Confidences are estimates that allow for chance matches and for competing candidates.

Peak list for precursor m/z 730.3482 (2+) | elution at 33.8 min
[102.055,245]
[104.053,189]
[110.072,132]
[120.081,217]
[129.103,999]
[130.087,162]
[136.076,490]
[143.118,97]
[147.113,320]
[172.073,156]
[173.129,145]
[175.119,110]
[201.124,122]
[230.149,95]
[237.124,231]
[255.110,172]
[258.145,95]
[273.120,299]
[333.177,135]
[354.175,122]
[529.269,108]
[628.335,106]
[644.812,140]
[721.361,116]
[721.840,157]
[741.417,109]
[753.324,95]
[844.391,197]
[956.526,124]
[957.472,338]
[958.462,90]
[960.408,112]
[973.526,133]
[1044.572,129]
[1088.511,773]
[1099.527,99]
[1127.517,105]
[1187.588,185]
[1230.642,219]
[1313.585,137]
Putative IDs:
1. GNTVMIDNFLGEK with a sodium ion in place of a proton (+21.982 Da); the site is not settled (fairly high)
Precursor neutral mass: 1458.682 Da
Fragment ions:
129.103	y1-18
1088.511	y9
957.472	y8
147.113	y1
273.120	b3
102.055	E immonium
120.081	F immonium
844.391	y7
104.053	M immonium
1187.588	y10
255.110	b3-18
130.087	y1-17
721.840	p-17^2+
172.073	b2
173.129	int. TV-28
644.812	y11^2+
1313.585	b12
333.177	y3
201.124	int. TV
354.175	b4-18
1127.517	b10
1099.527	a10
258.145	y2-18
753.324	b7

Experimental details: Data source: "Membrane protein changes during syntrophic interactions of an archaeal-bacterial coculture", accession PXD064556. Species in the dataset: Nitratidesulfovibrio vulgaris str. Hildenborough and Methanococcus maripaludis S2. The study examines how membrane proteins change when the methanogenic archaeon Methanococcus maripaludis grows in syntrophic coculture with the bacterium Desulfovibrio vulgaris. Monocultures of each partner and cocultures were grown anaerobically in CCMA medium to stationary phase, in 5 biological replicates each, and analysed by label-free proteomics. Conditions of this sample: treatment: monoculture; material: whole cells; medium: CCMA medium, anaerobic, 37 °C; time: stationary phase. Cleavage enzyme: trypsin. Instrument: Orbitrap Exploris 480 (fragmentation by HCD).